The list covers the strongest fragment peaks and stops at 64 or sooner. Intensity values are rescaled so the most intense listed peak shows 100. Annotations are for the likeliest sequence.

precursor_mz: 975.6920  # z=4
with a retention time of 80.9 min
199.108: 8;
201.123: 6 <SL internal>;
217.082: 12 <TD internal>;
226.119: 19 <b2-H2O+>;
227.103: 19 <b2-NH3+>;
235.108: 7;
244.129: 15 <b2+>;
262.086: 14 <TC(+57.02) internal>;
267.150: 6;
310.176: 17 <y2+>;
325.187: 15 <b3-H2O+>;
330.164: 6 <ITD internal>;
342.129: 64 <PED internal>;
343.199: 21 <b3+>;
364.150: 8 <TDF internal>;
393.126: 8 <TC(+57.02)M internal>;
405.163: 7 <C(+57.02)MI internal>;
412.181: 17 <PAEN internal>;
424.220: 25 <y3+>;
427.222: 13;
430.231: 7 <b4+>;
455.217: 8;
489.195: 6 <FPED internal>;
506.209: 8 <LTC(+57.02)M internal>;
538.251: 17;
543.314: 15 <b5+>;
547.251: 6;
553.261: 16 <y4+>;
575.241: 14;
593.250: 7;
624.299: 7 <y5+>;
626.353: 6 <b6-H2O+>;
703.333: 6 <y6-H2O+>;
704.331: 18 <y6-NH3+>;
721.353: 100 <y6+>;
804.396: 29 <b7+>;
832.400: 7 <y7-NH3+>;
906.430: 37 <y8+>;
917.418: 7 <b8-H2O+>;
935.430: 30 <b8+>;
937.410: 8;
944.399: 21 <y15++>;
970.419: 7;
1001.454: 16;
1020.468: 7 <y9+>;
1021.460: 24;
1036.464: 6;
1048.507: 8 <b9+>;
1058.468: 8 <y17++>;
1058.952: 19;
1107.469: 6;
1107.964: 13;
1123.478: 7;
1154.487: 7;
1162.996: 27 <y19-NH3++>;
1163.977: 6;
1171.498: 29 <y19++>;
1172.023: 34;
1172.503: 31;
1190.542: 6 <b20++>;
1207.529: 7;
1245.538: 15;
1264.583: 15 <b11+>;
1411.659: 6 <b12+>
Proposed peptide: DKVSLTC(+57.02)MITDFFPEDITVEWQWNGQPAENYK with a potassium ion in place of a proton (+37.956 Da) (unlocalised), fairly confident, 90%
Observed mass: 3898.739 Da

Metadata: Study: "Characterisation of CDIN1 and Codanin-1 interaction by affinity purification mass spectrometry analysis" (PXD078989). Sample species: Homo sapiens. Sample details: strain: HUDEP-2. For digestion, trypsin was used. The spectra come from Q Exactive, and fragmentation was by HCD.